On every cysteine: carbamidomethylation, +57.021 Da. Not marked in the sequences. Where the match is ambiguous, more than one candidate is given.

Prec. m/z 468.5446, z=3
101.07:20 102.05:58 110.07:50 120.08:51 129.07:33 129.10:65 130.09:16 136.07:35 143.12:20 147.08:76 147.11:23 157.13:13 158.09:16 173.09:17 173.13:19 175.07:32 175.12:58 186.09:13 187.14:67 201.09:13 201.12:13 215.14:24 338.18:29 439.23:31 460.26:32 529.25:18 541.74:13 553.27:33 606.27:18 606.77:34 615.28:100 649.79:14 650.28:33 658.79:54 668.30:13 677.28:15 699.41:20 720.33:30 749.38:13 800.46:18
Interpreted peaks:
y1	175.12
y2	338.18
y3	439.23
y4	553.27
y5	668.30
y8++	541.74
y9++	615.28
y10++	658.79
b2	175.07
y1-NH3	158.09
y5-H2O	650.28
y9-H2O++	606.27
y9-NH3++	606.77
y10-H2O++	649.79
a2	147.08
E immonium	102.05
F immonium	120.08
Y immonium	136.07
Leading candidate: SSFREEDNTYR (confident)
Mods: none
Monoisotopic mass: 1402.6113 Da
Precursor error: +0.5 ppm
Protein: AP-1 complex subunit gamma (AP1G1, A0A671XXD9)
Protein positions: 36-46
Species: Sparus aurata
Residues whose order the peaks leave open: R4-E6

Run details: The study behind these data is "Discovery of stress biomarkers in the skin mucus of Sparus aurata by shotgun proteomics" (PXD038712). Material from Sparus aurata was analysed. Sample details: material: skin mucus; treatment: hypoxia. Peptides were produced with trypsin as the protease. Instrument for these spectra: Q Exactive.